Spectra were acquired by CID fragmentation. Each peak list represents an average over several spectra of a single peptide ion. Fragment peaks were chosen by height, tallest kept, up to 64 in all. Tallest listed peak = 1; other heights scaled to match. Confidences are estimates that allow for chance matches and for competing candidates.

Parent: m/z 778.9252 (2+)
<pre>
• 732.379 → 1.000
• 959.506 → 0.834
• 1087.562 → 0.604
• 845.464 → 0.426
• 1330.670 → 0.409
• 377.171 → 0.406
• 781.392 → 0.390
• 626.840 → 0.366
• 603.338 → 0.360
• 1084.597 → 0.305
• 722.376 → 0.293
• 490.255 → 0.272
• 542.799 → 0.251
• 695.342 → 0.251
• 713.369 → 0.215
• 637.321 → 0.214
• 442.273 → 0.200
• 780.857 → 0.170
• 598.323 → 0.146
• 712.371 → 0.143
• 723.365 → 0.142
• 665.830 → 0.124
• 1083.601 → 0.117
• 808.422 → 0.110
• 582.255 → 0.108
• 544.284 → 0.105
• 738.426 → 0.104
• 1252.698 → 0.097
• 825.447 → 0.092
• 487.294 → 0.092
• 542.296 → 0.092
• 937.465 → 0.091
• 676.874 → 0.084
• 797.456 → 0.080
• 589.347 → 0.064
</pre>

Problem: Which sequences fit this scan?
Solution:
  IIGWQNIELISDR	secure, 99%

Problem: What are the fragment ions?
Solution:
377.17	y3
490.26	y4
544.28	y9++
598.32	b5
603.34	y5
637.32	y10++
665.83	y11++
695.34	b6-NH3
712.37	b6
713.37	y12-H2O++
722.38	y12++
732.38	y6
797.46	a7
808.42	b7-NH3
825.45	b7
845.46	y7
937.47	b8-NH3
959.51	y8
1087.56	y9
1330.67	y11

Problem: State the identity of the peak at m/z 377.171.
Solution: The signal at m/z 377.171 corresponds to y3, namely the last 3 residues (SDR), charge 1+.

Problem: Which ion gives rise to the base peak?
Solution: What appears at m/z 732.379 is y6, namely the last 6 residues (ELISDR), charge 1+.